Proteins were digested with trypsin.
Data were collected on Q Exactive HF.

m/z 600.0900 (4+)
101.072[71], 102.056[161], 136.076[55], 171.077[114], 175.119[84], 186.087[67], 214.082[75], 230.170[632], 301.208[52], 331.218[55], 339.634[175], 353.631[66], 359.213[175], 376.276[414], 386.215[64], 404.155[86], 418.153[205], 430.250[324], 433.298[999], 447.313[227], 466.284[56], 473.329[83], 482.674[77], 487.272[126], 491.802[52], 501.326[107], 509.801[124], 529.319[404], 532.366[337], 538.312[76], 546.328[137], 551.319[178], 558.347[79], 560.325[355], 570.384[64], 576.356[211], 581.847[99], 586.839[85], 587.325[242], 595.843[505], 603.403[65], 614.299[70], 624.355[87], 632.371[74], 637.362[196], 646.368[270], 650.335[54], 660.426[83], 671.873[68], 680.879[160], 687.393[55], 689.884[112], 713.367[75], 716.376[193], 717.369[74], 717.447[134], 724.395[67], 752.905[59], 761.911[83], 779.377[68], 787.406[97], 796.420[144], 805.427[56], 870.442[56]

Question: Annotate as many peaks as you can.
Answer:
y_2 433.298
tag ion 230.170
b_8^2 595.843
y_1 376.276
b_7^2 560.325
y_3 532.366
b_9^2 646.368
b_8-NH3^2 587.325
b_9-H2O^2 637.362
b_7-H2O^2 551.319
E immonium 102.056
b_10-H2O^2 680.879
b_13-H2O^2 796.420
y_6 717.447
b_6^2 509.801
b_10^2 689.884
b_8-H2O^2 586.839
y_5 660.426
b_12^2 761.911
b_11-H2O^2 724.395
int AGG 186.087
y_4 603.403
b_12-H2O^2 752.905
b_5^2 466.284
b_13^2 805.427

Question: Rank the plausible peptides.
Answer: (+229.16)-K(+229.16)EGTGSTATSSGSAGGAVGK(+229.16)
Confidence in the match: high, 99%

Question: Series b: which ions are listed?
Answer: b5, b6, b7, b8, b9, b10, b12 and b13.

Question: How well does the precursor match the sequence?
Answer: Referenced to the computed m/z of 600.0852, the error is +8.1 ppm.

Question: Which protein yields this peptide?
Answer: Eukaryotic translation initiation factor 3 subunit H (Eif3h, Q91WK2), residues 5 to 24 (shared; other genes: 1).

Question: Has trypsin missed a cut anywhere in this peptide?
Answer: Total missed: 1 (after K1).